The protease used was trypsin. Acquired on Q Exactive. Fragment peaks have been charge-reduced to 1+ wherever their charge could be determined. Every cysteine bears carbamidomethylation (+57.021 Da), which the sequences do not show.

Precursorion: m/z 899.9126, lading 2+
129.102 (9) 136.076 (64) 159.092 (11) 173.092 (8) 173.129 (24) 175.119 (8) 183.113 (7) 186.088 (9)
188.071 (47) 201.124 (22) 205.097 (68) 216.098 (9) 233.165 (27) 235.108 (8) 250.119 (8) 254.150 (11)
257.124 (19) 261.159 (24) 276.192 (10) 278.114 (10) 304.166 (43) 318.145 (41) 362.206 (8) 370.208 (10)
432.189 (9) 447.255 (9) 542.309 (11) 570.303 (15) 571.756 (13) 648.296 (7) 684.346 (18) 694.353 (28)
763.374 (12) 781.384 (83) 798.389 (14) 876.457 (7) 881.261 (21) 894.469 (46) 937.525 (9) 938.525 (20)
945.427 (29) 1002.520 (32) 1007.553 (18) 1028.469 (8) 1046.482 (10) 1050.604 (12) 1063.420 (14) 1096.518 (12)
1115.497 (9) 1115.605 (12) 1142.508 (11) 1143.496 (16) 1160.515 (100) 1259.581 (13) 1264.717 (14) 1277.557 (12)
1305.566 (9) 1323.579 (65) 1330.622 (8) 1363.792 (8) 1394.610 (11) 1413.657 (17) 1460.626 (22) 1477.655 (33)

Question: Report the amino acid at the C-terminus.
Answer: Tryptophan, symbol W.

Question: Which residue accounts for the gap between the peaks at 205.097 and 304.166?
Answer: The gap amounts to 99.069; the matching residue is valine (V) at residue mass 99.068.

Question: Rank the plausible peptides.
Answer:
* LFTAHNNM[Oxidation]TNYATVW | 99%

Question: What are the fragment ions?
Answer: 205.10 is y1+; 304.17 is y2+; 261.16 is b2+; 362.21 is b3+; 570.30 is b5+; 684.35 is b6+; 798.39 is b7+; 945.43 is b8+; 1046.48 is b9+; 1160.52 is b10+; 1323.58 is b11+; 1394.61 is b12+; 1028.47 is b9-H2O+; 1096.52 is b10-CH4SO+; 1142.51 is b10-H2O+; 1143.50 is b10-NH3+; 571.76 is b10-H2O++; 1259.58 is b11-CH4SO+; 1305.57 is b11-H2O+; 1330.62 is b12-CH4SO+; 1477.66 is b13-H2O+; 233.17 is a2+; 542.31 is a5+; 173.09 is internal-TA; 173.13 is internal-TV-CO; 183.11 is internal-TV-H2O; 201.12 is internal-TV; 216.10 is internal-TN; 235.11 is internal-YA; 250.12 is internal-NY-CO; 278.11 is internal-NY; 136.08 is Y immonium; 159.09 is W immonium

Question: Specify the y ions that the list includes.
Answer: y1 and y2.

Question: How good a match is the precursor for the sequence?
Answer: The expected m/z is 899.9145, making the error -2.1 ppm.